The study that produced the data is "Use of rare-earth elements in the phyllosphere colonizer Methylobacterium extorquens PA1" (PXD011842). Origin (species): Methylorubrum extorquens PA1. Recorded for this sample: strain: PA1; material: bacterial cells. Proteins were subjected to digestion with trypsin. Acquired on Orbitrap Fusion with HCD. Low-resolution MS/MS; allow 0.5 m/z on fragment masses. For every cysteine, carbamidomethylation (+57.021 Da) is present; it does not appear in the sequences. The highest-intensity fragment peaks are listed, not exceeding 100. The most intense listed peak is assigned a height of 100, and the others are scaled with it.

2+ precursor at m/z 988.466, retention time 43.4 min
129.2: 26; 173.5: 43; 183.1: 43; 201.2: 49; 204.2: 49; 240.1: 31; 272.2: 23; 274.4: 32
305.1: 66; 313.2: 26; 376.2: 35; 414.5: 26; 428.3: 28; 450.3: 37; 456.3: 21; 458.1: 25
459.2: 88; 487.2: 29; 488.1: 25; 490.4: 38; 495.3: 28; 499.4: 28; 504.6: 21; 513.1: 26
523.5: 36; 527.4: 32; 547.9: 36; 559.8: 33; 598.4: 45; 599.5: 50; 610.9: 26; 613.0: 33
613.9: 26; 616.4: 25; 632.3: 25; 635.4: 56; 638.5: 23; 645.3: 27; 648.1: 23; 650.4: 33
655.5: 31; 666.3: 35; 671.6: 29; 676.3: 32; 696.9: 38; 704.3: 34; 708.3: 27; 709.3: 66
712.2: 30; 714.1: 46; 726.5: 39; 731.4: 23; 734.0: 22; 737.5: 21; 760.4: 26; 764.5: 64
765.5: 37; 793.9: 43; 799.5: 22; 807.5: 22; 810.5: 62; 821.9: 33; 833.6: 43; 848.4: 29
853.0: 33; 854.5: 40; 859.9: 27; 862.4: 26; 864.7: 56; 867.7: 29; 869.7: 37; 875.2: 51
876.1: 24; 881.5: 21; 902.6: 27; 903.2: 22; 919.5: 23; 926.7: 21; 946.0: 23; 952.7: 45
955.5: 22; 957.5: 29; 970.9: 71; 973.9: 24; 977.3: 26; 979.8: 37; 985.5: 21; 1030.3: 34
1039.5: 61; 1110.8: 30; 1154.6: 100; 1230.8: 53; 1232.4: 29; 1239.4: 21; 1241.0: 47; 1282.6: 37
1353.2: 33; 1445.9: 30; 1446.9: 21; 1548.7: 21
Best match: VTATGTYQDSAATGEFAGTK [confident]
Modified residues: none
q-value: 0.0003
From protein: DUF3224 domain-containing protein (BK022_11170, A0A1S1P5R9)
Protein's organism: Methylorubrum extorquens
Precursor neutral mass: 1974.917 Da
Stretches of unproven order: V1-T2, T4-T6, S10-A11, G14-F16, G18-K20
Assignments: 305.1 y3 | 376.2 y4 | 709.3 y7 | 810.5 y8 | 881.5 y9 | 1039.5 y11 | 1154.6 y12 | 1282.6 y13 | 1445.9 y14 | 853.0 y17(2+) | 201.2 b2 | 272.2 b3 | 129.2 y1-H2O | 183.1 b2-H2O | 676.3 b7-H2O | 919.5 b9-H2O | 666.3 a7 | 979.8 prec-H2O(2+) | 1446.9 y14 13C